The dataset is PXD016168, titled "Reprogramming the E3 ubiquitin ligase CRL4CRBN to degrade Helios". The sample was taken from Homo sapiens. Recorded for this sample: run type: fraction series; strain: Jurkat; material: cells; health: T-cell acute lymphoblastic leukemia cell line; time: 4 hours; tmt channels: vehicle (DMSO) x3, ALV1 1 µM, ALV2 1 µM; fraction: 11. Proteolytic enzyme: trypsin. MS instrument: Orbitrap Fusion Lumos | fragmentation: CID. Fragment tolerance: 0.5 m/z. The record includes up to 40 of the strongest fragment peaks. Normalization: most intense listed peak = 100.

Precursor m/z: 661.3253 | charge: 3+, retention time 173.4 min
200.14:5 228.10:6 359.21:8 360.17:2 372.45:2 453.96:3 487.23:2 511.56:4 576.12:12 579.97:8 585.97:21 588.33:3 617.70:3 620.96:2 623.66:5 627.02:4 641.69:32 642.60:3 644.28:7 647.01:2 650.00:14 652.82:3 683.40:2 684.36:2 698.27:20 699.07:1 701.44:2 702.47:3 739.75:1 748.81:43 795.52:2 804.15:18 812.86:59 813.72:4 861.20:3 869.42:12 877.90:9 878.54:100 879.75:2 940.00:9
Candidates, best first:
* NLMQTLMEDYETHK[+229.1629] [99%]
PTMs: a TMT 6/10/11-plex tag on K14
Chemical formula: C82[13C]4H137N20[15N]O28S2
Theoretical neutral mass: 1980.9488 Da
Precursor error: +2.7 ppm
Matched intensity: 54%
Bonds covered: 8 of 13
From protein: PALM2-AKAP2 fusion protein (PALM2AKAP2, Q9Y2D5)
Precursor neutral mass: 1980.954 Da
Order not shown by the fragments: N1-L2, Y10-K14
Peaks accounted for: {"200.14": "a2", "228.10": "b2", "453.96": "y5++", "487.23": "b4", "511.56": "y6++", "576.12": "y7++", "585.97": "y12+++", "588.33": "b5", "641.69": "y8++", "698.27": "y9++", "701.44": "b6", "748.81": "y10++", "804.15": "b13++ or y11-NH3++", "812.86": "y11++", "877.90": "y12++"}